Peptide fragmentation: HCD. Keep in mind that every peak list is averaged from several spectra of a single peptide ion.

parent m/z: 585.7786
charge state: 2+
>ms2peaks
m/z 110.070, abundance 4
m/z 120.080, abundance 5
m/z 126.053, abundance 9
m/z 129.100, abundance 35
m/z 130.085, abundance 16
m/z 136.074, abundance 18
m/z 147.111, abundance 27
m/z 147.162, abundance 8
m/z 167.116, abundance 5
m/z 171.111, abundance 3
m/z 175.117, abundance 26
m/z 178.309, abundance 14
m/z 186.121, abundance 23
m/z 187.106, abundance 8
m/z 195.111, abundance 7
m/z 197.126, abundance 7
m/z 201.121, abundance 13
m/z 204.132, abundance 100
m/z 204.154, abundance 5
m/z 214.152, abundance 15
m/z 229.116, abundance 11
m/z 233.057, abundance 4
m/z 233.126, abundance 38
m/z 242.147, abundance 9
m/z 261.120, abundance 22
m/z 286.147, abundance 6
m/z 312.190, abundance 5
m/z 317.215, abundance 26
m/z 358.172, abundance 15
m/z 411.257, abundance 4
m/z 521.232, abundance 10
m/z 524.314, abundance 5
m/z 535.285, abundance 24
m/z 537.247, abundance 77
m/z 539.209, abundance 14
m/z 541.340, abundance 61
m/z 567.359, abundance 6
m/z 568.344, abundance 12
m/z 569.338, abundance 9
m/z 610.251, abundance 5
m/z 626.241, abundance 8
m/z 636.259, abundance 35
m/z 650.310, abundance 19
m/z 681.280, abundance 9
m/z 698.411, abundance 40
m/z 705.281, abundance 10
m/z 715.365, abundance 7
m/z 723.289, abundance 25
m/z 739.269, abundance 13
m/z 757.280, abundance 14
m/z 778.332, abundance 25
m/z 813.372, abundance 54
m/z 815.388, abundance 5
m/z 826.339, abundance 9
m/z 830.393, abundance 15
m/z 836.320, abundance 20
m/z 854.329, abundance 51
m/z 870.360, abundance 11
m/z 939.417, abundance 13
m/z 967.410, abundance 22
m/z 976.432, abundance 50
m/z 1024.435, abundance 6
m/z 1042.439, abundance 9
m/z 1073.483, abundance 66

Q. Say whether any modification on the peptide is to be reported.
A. Negative.

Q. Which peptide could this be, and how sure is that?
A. PPYYDSMIGK - firm

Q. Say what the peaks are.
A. y1-H2O = 129.100, y1-NH3 = 130.085, Imm-Y = 136.074, y1 = 147.111, a2 = 167.116, internal IG = 171.111, y2-H2O = 186.121, y2-NH3 = 187.106, b2 = 195.111, y2 = 204.132, internal PY-CO = 233.126, internal PY = 261.120, y3 = 317.215, b3 = 358.172, b4 = 521.232, y5 = 535.285, y9^2 = 537.247, internal PYYD = 539.209, internal PYYDS = 626.241, b5 = 636.259, y6 = 650.310, b6-H2O = 705.281, b6 = 723.289, internal PYYDSM = 757.280, y7 = 813.372, a7 = 826.339, b7-H2O = 836.320, b7 = 854.329, a8 = 939.417, b8 = 967.410, y8 = 976.432, b9 = 1024.435, y9 = 1073.483

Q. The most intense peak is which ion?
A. m/z 204.132 represents y2, namely the last 2 residues (GK), charge 1+.

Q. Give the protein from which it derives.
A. Biotin carboxylase (accC, P24182), residues 378 to 387.

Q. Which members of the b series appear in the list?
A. b2, b3, b4, b5, b6, b7, b8 and b9.